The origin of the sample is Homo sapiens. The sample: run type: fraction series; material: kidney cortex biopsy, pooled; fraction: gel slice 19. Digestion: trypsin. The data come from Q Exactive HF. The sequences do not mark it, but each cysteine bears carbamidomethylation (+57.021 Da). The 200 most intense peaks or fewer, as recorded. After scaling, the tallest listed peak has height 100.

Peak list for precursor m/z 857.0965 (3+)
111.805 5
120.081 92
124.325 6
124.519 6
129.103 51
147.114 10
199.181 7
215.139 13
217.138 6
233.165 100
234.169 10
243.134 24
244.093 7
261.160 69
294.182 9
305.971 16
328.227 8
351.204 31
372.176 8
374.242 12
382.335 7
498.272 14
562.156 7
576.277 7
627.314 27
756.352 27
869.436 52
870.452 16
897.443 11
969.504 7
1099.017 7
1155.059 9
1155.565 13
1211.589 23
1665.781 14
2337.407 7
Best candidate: FLLEEGSKPEEVDQVLEEFGFK, 0.99
Modifications: none; Explained intensity: 85%; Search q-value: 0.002; Measured neutral mass: 2568.268 Da
What each peak is:
| m/z | ion |
|---|---|
| 147.114 | y1 |
| 294.182 | y2 |
| 351.204 | y3 |
| 498.272 | y4 |
| 627.314 | y5 |
| 756.352 | y6 |
| 869.436 | y7 |
| 1211.589 | y10 |
| 1665.781 | y14 |
| 897.443 | y15²⁺ |
| 1155.059 | y20²⁺ |
| 261.160 | b2 |
| 374.242 | b3 |
| 129.103 | y1-H2O |
| 233.165 | a2 |
| 215.139 | internal LE-CO |
| 243.134 | internal LE |
| 244.093 | internal DQ |
| 372.176 | internal LEE |
| 120.081 | immonium F |
| 234.169 | a2 13C |
| 1155.565 | y20²⁺ 13C |